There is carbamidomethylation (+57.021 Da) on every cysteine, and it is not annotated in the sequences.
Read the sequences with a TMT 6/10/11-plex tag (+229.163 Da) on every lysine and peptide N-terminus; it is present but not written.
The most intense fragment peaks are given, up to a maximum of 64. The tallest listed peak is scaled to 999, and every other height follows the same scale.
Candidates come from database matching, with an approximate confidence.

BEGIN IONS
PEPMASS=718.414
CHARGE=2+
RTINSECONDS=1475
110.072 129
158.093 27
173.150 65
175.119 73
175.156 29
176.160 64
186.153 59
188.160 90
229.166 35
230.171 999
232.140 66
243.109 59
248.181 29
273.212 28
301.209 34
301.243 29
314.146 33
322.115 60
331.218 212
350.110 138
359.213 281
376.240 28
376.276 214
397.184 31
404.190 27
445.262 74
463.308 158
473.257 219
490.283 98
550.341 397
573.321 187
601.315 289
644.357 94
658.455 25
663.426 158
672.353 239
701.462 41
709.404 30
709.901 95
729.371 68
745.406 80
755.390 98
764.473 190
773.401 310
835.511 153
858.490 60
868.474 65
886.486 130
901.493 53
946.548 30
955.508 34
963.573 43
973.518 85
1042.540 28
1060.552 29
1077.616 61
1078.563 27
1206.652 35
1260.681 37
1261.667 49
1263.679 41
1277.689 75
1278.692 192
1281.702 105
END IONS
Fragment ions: y1 = 376.276 | y2 = 463.308 | y3 = 550.341 | y4 = 663.426 | y5 = 764.473 | y6 = 835.511 | y7 = 963.573 | y8 = 1077.616 | b1 = 359.213 | b2 = 473.257 | b3 = 601.315 | b4 = 672.353 | b5 = 773.401 | b6 = 886.486 | b7 = 973.518 | b8 = 1060.552 | y7-NH3 = 946.548 | b5-H2O = 755.390 | b6-H2O = 868.474 | b7-H2O = 955.508 | b8-H2O = 1042.540 | a1 = 331.218 | a2 = 445.262 | a3 = 573.321 | a4 = 644.357 | a5 = 745.406 | a6 = 858.490 | precursor-H2O²⁺ = 709.404 | precursor-NH3²⁺ = 709.901 | internal NQ = 243.109 | internal NQA = 314.146 | intact tag = 230.171
Peptide: ENQATISSK (secure, 99%)
Mods: only the fixed ones
Formula: C55[13C]8H108N14[15N]2O21
Theoretical neutral mass: 1434.8084 Da
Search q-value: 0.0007
Neutral mass: 1434.813 Da
Peptide ends: one end was not made by the enzyme
Order taken from the database: none

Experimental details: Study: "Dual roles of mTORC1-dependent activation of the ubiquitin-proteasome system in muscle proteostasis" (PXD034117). Biological source: Mus musculus. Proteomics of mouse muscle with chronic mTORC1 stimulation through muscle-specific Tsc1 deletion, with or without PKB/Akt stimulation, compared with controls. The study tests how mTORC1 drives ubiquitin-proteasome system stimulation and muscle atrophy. Recorded for this sample: material: skeletal muscle. Digestion was done with trypsin. Data acquired on Q Exactive HF.